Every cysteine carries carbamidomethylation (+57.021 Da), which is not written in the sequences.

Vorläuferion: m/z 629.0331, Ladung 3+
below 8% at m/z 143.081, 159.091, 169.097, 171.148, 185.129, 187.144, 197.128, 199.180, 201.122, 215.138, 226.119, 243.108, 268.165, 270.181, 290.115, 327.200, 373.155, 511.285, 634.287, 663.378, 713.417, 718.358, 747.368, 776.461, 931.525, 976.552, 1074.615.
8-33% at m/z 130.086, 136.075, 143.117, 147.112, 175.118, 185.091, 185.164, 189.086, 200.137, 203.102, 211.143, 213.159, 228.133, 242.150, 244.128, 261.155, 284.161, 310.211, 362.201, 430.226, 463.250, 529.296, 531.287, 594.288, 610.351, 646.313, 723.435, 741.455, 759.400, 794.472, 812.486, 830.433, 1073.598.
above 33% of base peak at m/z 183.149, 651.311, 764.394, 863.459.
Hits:
1. STIQVVLAPIVIGMTTNK (confident, 99%)
Molecular formula: C84H149N21O25S | Theoretical neutral mass: 1884.0754 Da | Explained intensity: 79% | Cleavages seen: 14 of 17 | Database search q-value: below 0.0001 | Protein: Uncharacterized protein (PHATRDRAFT_3046, B7FWQ7) | Position in protein: 163-180 | Order taken from the database: S1-T2, I3-Q4, V6-L7
Peaks accounted for: y1 at 147.11 | y2 at 261.16 | y3 at 362.20 | y4 at 463.25 | y5 at 594.29 | y6 at 651.31 | y7 at 764.39 | y8 at 863.46 | y9 at 976.55 | y10 at 1073.60 | b2 at 189.09 | b4 at 430.23 | b5 at 529.30 | b7 at 741.46 | b8 at 812.49 | y1-NH3 at 130.09 | y2-NH3 at 244.13 | y6-NH3 at 634.29 | y7-NH3 at 747.37 | b3-H2O at 284.16 | b5-H2O at 511.29 | b6-H2O at 610.35 | b7-H2O at 723.44 | b8-H2O at 794.47 | int. AP at 169.10 | int. PI-CO at 183.15 | int. LA at 185.13 | int. VL-CO at 185.16 | int. TI-CO at 187.14 | int. TI-H2O at 197.13 | int. QV-CO at 200.14 | int. PI at 211.14 | int. VL at 213.16 | int. TI at 215.14 | int. QV at 228.13 | int. IQ at 242.15 | int. VIG at 270.18 | int. GMT at 290.12 | int. PIV at 310.21 | int. QVV at 327.20
Probable second peptide in the scan: TTLTAAITATLALDGGAQAK (3+), giving b2 at 203.10 | y6 at 531.29 | y7 at 646.31 | y8 at 759.40 | y9 at 830.43

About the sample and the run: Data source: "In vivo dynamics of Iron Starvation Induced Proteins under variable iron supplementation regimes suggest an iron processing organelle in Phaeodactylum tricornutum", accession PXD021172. Biological source: Phaeodactylum tricornutum. Conditions of this sample: material: cells. Digested with trypsin. Instrument: Q Exactive Plus.